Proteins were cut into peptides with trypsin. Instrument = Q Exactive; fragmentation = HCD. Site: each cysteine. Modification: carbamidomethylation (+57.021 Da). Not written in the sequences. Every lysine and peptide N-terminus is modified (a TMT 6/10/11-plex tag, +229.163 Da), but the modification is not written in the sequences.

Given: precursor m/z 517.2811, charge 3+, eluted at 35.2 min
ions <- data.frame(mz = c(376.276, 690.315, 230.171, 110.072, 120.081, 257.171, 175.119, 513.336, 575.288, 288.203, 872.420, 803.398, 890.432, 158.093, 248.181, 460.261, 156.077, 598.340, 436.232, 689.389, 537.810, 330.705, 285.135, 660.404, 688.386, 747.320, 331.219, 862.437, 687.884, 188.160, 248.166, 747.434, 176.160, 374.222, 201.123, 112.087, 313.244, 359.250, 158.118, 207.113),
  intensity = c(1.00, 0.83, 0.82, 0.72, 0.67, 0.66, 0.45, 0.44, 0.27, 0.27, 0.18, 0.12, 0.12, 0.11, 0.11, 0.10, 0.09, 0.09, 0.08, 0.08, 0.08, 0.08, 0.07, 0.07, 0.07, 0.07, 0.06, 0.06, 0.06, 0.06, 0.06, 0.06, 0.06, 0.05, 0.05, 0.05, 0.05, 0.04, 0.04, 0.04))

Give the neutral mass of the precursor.
It comes to 1548.821 Da, via (m/z − 1.00728) × 3.

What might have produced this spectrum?
  TEDDLSFHK (confidence 99%)

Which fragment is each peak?
110.07 is immonium H, 120.08 is immonium F, 201.12 is int. LS, 230.17 is intact tag, 257.17 is y2^2+, 285.14 is int. FH, 330.71 is y3^2+, 331.22 is b1, 359.25 is y1-NH3, 374.22 is y4^2+, 376.28 is y1, 460.26 is b2, 513.34 is y2, 575.29 is b3, 660.40 is y3, 690.32 is b4, 747.43 is y4, 803.40 is b5, 862.44 is a6, 872.42 is b6-H2O, 890.43 is b6

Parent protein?
Tyrosine-protein kinase Fyn (Fyn, P39688), residues 97 to 105.

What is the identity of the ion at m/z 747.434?
m/z 747.434 is assigned as y4, that is, the last 4 residues (SFHK), charge 1+.